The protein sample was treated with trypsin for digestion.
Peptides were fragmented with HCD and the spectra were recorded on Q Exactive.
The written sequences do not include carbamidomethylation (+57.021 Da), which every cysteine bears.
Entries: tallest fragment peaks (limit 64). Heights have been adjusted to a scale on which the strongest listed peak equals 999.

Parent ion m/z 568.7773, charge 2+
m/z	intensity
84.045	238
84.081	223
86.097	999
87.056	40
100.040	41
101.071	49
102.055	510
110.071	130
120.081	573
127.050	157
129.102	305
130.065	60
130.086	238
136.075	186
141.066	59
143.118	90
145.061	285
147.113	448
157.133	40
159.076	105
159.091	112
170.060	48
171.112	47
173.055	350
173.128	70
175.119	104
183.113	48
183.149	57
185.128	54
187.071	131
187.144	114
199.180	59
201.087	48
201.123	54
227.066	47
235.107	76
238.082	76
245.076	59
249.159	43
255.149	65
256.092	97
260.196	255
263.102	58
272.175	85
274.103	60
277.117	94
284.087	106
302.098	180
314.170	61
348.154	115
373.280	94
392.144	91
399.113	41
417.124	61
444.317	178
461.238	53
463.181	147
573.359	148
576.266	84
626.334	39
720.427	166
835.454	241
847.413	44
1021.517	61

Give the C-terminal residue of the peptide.
Lysine, i.e. K.

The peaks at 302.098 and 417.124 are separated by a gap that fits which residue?
The gap amounts to 115.026; the matching residue is aspartate (D) at residue mass 115.027.

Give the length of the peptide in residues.
It has 10 residues.

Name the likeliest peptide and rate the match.
  N[Deamidated]GEDFEALIK [0.99]

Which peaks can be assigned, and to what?
86.10 [imm L/I], 120.08 [imm F], 102.06 [imm E], 147.11 [y1], 173.06 [b2], 129.10 [y1-H2O], 145.06 [a2], 260.20 [y2], 835.45 [y7], 84.05 [imm E-H2O], 130.09 [y1-NH3], 84.08 [imm K-NH3], 302.10 [b3], 444.32 [y4], 720.43 [y6], 573.36 [y5], 463.18 [internal DFEA], 187.07 [internal GE], 348.15 [internal FEA], 284.09 [b3-H2O], 159.08 [internal GE-CO], 373.28 [y3], 277.12 [internal FE], 392.14 [internal EDF], 235.11 [internal DF-CO], 417.12 [b4], 314.17 [internal EAL], 1021.52 [y9], 274.10 [a3], 245.08 [internal ED], 263.10 [internal DF], 185.13 [internal AL], 461.24 [internal FEAL], 201.09 [internal EA], 227.07 [internal ED-H2O], 399.11 [b4-H2O], 157.13 [internal AL-CO]